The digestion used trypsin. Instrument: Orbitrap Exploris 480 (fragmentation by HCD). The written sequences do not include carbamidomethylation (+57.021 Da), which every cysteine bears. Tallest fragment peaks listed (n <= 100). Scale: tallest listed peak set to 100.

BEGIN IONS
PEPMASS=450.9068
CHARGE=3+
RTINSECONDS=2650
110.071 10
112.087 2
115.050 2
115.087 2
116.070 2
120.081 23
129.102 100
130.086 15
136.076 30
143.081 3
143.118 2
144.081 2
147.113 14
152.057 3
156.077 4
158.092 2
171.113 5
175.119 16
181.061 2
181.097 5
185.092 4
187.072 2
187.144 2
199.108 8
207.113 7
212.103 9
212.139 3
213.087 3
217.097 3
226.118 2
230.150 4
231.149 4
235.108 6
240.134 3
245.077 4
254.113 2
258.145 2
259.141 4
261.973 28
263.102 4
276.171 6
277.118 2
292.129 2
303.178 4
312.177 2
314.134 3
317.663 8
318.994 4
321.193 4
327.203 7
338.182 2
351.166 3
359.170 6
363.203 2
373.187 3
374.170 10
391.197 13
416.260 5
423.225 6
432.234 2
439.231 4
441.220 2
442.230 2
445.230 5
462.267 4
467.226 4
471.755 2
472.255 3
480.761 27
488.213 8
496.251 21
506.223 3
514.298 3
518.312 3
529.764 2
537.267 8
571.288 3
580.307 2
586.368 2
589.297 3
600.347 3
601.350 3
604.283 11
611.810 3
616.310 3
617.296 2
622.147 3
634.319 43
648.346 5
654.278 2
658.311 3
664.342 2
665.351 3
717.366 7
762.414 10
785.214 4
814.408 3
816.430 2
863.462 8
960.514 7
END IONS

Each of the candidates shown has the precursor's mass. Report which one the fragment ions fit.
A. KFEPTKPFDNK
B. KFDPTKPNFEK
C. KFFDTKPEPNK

Answer: B
The matched b and y ions number 3 for A, 14 for B and 3 for C.

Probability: 0.99
Annotation:
m/z 147.113: y1
m/z 423.225: y3
m/z 537.267: y4
m/z 634.319: y5
m/z 317.663: y5 2+
m/z 762.414: y6
m/z 863.462: y7
m/z 432.234: y7 2+
m/z 960.514: y8
m/z 480.761: y8 2+
m/z 611.810: y10 2+
m/z 276.171: b2
m/z 391.197: b3
m/z 589.297: b5
m/z 129.102: y1-H2O
m/z 130.086: y1-NH3
m/z 258.145: y2-H2O
m/z 616.310: y5-H2O
m/z 617.296: y5-NH3
m/z 471.755: y8-H2O 2+
m/z 259.141: b2-NH3
m/z 373.187: b3-H2O
m/z 374.170: b3-NH3
m/z 571.288: b5-H2O
m/z 529.764: b9-NH3 2+
m/z 363.203: a3
m/z 445.230: precursor-NH3 3+
m/z 314.134: int. DPT
m/z 327.203: int. PTK
m/z 359.170: int. PNF
m/z 442.230: int. DPTK
m/z 488.213: int. PNFE
m/z 120.081: imm(F)